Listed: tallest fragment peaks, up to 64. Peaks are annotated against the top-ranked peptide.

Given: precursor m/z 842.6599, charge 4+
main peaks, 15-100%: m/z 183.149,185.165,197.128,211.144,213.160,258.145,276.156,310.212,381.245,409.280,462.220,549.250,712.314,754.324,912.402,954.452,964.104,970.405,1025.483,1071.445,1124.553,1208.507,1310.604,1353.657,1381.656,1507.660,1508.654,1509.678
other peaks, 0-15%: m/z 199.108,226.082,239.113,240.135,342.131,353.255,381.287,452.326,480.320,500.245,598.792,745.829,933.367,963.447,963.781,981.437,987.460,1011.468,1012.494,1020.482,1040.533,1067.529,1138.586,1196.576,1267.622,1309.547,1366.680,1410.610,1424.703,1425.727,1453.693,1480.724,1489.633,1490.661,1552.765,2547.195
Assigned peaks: y2 +EK = 276.156 | y4 +GE = 462.220 | y5 +S = 549.250 | y6 +Y = 712.314 | y8 +EE = 970.405 | y9 +T = 1071.445 | y10 +H = 1208.507 | y11 +T = 1309.547 | y12 +T = 1410.610 | y13 +P = 1507.660 | y13^2 = 754.324 | y22 = 2547.195 | y25^3 +PED = 963.447 | b2 +VP = 197.128 | b3 +L = 310.212 | b4 +V = 409.280 | b5 +A = 480.320 | b26^2 = 1453.693 | y2-18 = 258.145 | y13-18 = 1489.633 | y13-17^2 = 745.829 | a4 = 381.287 | a5 = 452.326 | PL-28 internal = 183.149 | LV-28 internal = 185.165 | PT internal = 199.108 | PL internal = 211.144 | LV internal = 213.160 | TH internal = 239.113 | PED internal = 342.131 | DLRD internal = 500.245 | y25^3 13C = 963.781 | y13 13C = 1508.654
Peptide candidates:
- VPLVAPEDLRDDIIENAPTTHTEEYSGEEK, confident
Mass error: +0.1 ppm | Share of listed intensity explained: 67% | Bonds covered: 15 of 29 | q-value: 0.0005 | Source protein: Protein arginine N-methyltransferase 5 (PRMT5, O14744) | Position in protein: 155-184 | Protein's organism: Homo sapiens | Observed mass: 3366.610 Da

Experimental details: Organism: Homo sapiens. Experimental condition: strain: SupT1; material: whole-cell lysate; dataset: whole-cell proteome. Digested with trypsin. The experiment used Q Exactive as its mass spectrometer. The peak lists were processed by MaxQuant, which moves fragments of known charge to their 1+ m/z.